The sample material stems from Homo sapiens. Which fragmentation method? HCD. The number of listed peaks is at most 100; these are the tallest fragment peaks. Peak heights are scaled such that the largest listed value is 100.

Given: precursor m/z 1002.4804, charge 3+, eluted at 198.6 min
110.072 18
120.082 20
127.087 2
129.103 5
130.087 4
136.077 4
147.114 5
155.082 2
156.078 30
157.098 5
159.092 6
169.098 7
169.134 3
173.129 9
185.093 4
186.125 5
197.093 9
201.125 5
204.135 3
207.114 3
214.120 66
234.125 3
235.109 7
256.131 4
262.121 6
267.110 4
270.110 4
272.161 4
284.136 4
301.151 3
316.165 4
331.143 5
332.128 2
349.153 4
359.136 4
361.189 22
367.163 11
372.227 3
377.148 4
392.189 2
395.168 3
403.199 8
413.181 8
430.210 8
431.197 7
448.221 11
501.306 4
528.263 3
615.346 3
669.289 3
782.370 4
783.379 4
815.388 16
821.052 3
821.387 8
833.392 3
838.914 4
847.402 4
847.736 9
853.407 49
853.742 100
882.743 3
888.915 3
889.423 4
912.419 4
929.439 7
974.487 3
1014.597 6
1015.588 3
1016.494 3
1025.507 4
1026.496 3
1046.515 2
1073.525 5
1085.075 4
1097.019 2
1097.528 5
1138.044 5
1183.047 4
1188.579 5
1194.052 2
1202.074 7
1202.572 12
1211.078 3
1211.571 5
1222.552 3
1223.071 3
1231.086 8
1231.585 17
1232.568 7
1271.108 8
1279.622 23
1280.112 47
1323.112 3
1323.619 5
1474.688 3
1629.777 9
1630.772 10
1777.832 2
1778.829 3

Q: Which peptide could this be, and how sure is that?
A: VNFSPPGDTNSLFPGTWYLERVDEQH (0.98)

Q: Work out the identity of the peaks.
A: imm H = 110.072 | imm F = 120.082 | imm Y = 136.077 | y1 = 156.078 | imm W = 159.092 | a2 = 186.125 | b2-NH3 = 197.093 | b2 = 214.120 | int PGT = 256.131 | y2-NH3 = 267.110 | int PGD = 270.110 | y2 = 284.136 | int NFS-H2O = 331.143 | int NFS = 349.153 | b3 = 361.189 | int PPGD = 367.163 | y6²⁺ = 392.189 | y3-H2O = 395.168 | int FPGT = 403.199 | y3 = 413.181 | b4-H2O = 430.210 | b4-NH3 = 431.197 | b4 = 448.221 | y6 = 783.379 | y13²⁺ = 815.388 | y14²⁺ = 888.915 | y14²⁺ M+1 = 889.423 | y7 = 912.419 | y8 = 1025.507 | y9 = 1188.579 | b12-H2O = 1211.571 | y21-NH3²⁺ = 1222.552 | y21²⁺ = 1231.086 | y21²⁺ M+1 = 1231.585 | y22-NH3²⁺ = 1271.108 | y22²⁺ = 1279.622 | y23²⁺ = 1323.112 | y23²⁺ M+1 = 1323.619 | y13 = 1629.777 | y13 M+1 = 1630.772

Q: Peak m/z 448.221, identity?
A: m/z 448.221 is assigned as b4, that is, the first 4 residues (VNFS), charge 1+.

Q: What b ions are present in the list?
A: b2, b3 and b4.